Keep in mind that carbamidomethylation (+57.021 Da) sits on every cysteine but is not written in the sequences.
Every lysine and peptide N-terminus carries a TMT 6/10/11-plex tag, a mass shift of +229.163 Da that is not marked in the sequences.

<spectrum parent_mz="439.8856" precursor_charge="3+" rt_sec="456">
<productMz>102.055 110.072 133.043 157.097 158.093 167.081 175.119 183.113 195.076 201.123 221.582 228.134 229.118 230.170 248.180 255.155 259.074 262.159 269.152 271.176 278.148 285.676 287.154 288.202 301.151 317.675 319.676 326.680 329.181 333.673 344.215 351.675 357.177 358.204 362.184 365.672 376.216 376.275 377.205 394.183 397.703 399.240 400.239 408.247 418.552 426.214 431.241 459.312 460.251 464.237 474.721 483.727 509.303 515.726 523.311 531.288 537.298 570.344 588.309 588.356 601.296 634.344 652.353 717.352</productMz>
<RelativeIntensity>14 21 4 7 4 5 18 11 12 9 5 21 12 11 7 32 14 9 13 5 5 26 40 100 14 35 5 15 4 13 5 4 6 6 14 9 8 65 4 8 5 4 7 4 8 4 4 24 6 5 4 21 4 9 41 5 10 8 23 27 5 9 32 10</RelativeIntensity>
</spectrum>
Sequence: M[Oxidation]SHEGAGDIR
Certainty: confident
Calculated mass: 1316.6346 Da
Precursor mass error: +0.3 ppm
Measured neutral mass: 1316.635 Da
Order not shown by the fragments: G7-D8
Fragment ions: 175.12 [y1+]; 288.20 [y2+]; 460.25 [y4+]; 531.29 [y5+]; 588.31 [y6+]; 717.35 [y7+]; 377.21 [b1+]; 464.24 [b2+]; 601.30 [b3+]; 301.15 [b3++]; 365.67 [b4++]; 394.18 [b5++]; 515.73 [b8++]; 158.09 [y1-NH3+]; 271.18 [y2-NH3+]; 400.24 [b2-CH4SO+]; 537.30 [b3-CH4SO+]; 418.55 [prec-CH4SO+++]; 357.18 [int. AGDI]; 102.06 [Imm-E]; 110.07 [Imm-H]; 230.17 [intact tag]

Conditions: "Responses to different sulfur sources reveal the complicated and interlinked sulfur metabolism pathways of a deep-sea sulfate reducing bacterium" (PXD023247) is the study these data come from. Species of origin: Oceanidesulfovibrio marinus. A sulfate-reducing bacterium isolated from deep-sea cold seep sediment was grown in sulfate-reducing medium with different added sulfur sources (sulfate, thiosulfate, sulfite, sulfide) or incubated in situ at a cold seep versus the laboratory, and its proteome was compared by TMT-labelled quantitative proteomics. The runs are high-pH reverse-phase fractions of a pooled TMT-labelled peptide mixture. Sample details: run type: fraction series; strain: CS1; material: cells. Enzyme: trypsin. Measured on Q Exactive Plus (HCD).